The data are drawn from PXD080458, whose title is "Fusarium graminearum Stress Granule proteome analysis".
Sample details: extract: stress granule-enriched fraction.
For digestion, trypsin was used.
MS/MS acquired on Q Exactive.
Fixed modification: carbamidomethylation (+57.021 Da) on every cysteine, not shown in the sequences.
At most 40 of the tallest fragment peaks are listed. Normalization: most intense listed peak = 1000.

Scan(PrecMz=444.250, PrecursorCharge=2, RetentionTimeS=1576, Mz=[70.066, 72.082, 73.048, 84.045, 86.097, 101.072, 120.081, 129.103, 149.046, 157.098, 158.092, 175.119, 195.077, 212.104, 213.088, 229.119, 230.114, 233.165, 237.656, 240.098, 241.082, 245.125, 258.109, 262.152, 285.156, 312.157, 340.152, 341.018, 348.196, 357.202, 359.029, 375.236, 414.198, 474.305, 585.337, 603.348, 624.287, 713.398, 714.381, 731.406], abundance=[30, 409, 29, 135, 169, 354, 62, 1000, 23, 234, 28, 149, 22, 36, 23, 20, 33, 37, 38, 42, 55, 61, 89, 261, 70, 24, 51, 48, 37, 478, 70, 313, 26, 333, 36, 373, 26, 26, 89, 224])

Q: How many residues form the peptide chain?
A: A total of 8 residues.

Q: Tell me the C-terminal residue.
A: The residue is arginine (R).

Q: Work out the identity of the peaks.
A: [(175.119, "y1 +R"), (262.152, "y2 +S"), (375.236, "y3 +L"), (474.305, "y4 +V"), (237.656, "y4(2+)"), (603.348, "y5 +E"), (731.406, "y6 +Q"), (157.098, "b2 +GV"), (285.156, "b3 +Q"), (414.198, "b4 +E"), (158.092, "y1-17"), (245.125, "y2-17"), (585.337, "y5-18"), (713.398, "y6-18"), (714.381, "y6-17"), (357.202, "y6-18(2+)"), (129.103, "a2"), (229.119, "int. EV"), (230.114, "int. QE-28"), (240.098, "int. QE-18"), (258.109, "int. QE"), (72.082, "immonium V"), (84.045, "immonium E-18"), (86.097, "immonium L/I"), (101.072, "immonium Q")]

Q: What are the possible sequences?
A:
1. GVQEVLSR (confident, 99%)

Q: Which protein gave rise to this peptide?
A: Fructose-bisphosphate aldolase (FUG_LOCUS55383, A0A2H3FZY5, Gibberella zeae), residues 2 to 9.

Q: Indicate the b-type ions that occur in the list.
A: b2, b3 and b4.

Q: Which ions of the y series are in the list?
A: y1, y2, y3, y4, y5 and y6.